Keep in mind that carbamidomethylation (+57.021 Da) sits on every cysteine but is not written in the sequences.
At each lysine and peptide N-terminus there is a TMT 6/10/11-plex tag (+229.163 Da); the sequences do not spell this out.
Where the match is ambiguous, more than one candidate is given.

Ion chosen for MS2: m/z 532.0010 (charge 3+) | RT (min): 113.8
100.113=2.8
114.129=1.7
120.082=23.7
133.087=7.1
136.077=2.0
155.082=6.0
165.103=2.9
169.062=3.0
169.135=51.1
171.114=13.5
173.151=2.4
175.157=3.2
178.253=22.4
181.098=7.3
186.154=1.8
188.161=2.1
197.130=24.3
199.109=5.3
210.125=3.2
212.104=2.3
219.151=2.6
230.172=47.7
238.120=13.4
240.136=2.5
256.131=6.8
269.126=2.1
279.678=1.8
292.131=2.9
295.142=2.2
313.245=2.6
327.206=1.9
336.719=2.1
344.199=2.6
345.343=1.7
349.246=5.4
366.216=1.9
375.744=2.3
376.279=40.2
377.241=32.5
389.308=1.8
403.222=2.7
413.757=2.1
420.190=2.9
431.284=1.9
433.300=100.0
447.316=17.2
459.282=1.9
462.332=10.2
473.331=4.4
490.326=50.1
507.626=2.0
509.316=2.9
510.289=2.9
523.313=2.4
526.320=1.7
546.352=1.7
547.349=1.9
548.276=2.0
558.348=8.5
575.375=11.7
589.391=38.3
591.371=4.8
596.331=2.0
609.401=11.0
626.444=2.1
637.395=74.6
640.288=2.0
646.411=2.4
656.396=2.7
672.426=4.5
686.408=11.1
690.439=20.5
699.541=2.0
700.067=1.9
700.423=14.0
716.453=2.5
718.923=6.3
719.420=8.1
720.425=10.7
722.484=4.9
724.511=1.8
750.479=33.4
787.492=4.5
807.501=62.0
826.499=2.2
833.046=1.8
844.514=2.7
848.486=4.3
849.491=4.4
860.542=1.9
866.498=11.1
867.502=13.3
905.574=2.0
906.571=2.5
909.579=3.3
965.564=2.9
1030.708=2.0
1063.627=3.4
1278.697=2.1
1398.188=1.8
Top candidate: FIFLGPTGVGK
How sure: strong, 85%
Also possible: FLFLGPTGVGK - very weak, 15%
Calculated monoisotopic mass: 1592.9696 Da | Error: +7.3 ppm | Share of listed intensity explained: 64% | Cleavage: one end was not made by the enzyme
Fragment assignments for the leading candidate: {"376.279": "y1", "433.300": "y2", "589.391": "y4", "690.439": "y5", "787.492": "y6", "844.514": "y7", "377.241": "b1", "490.326": "b2", "637.395": "b3", "750.479": "b4", "807.501": "b5", "672.426": "y5-H2O", "336.719": "y5-H2O²⁺", "826.499": "y7-H2O", "413.757": "y7-H2O²⁺", "349.246": "a1", "462.332": "a2", "609.401": "a3", "722.484": "a4", "526.320": "prec-NH3³⁺", "155.082": "GP internal", "171.114": "LG internal", "181.098": "PT-H2O internal", "199.109": "PT internal", "238.120": "GPT-H2O internal", "256.131": "GPT internal", "120.082": "immonium F", "230.172": "tag ion"}

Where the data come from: The sample was taken from Desulfitobacterium hafniense DCB-2. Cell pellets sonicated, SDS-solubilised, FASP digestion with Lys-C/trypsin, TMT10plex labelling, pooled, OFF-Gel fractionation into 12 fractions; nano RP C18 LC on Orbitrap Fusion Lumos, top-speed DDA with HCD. Experimental condition: strain: DCB-2; material: cells; extract: OFF-Gel peptide fraction; fraction: 12. Digest: trypsin. MS/MS on Orbitrap Fusion Lumos, fragmentation by HCD.